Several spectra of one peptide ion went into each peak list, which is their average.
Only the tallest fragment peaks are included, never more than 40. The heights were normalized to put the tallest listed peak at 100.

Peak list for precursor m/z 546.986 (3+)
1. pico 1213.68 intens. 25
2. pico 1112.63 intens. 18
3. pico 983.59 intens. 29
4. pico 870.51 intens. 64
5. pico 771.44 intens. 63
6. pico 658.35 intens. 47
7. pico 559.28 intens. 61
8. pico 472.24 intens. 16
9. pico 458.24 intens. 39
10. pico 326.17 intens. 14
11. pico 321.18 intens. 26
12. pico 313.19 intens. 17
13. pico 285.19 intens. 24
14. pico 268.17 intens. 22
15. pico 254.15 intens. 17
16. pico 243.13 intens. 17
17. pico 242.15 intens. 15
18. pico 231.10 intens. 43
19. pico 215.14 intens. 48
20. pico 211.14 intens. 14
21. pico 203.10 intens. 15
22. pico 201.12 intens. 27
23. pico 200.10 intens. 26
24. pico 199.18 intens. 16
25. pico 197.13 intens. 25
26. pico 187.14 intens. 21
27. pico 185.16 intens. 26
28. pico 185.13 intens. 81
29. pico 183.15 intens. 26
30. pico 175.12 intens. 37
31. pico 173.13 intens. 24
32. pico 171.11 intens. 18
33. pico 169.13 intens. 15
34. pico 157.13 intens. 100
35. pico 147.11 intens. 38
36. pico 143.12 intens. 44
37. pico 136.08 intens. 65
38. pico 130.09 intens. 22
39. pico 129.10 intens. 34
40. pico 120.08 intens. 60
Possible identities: {"IAAGITEIVLVTHSSK": 0.99}
Mods: none; Chemical formula: C73H127N19O23; Calculated mass: 1637.9352 Da; Matched intensity: 76%; Source protein: UTP--glucose-1-phosphate uridylyltransferase (galU, P0AEP3)
Ions assigned:
- 157.13: a2
- 185.13: b2
- 870.51: y8
- 771.44: y7
- 559.28: y5
- 215.14: int IT
- 658.35: y6
- 143.12: int GI-CO
- 231.10: int TE
- 458.24: y4
- 147.11: y1
- 129.10: y1-H2O
- 983.59: y9
- 201.12: int VT
- 321.18: y3
- 200.10: int AAG
- 1213.68: y11
- 197.13: int IT-H2O
- 173.13: int VT-CO
- 285.19: a4
- 130.09: y1-NH3
- 187.14: int IT-CO
- 1112.63: y10
- 171.11: int GI
- 243.13: int EI
- 313.19: b4
- 242.15: int AGI
- 203.10: int TE-CO

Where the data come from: Organism of origin: Escherichia coli. Ions fragmented via HCD.